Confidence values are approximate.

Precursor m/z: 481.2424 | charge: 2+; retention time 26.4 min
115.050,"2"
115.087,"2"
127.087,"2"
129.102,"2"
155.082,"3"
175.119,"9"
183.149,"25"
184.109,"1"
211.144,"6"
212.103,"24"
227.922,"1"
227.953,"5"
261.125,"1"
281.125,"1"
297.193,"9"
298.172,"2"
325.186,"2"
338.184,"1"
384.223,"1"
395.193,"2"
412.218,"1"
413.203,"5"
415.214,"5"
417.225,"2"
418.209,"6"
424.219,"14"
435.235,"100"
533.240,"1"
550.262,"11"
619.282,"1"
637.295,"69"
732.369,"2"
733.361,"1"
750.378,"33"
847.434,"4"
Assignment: GGPLSDPYR, 99%
Formula: C42H64N12O14 | Precursor error: +3.9 ppm | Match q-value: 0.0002 | Observed mass: 960.470 Da | Residues whose order the peaks leave open: none
Peaks accounted for:
y1	175.119
y2	338.184
y3	435.235
y4	550.262
y5	637.295
y6	750.378
y7	847.434
y7++	424.219
b2	115.050
b3	212.103
b4	325.186
b5	412.218
y3-H2O	417.225
y3-NH3	418.209
y4-NH3	533.240
y5-H2O	619.282
y6-H2O	732.369
y7-H2O++	415.214
a3	184.109
a4	297.193
a5	384.223
int(GP-CO)	127.087
int(GP)	155.082
int(PL-CO)	183.149
int(PL)	211.144
int(PY)	261.125
int(PLSD)	413.203

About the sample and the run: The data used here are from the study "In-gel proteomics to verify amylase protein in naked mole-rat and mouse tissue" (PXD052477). Species in the dataset: Mus musculus and Heterocephalus glaber. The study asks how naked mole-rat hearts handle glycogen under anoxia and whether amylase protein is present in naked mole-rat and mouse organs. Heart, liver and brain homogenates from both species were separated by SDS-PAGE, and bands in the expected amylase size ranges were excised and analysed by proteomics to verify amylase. Sample conditions: extract: in-gel tryptic digest. The sample was digested using trypsin. These are HCD spectra acquired on Orbitrap Exploris 480.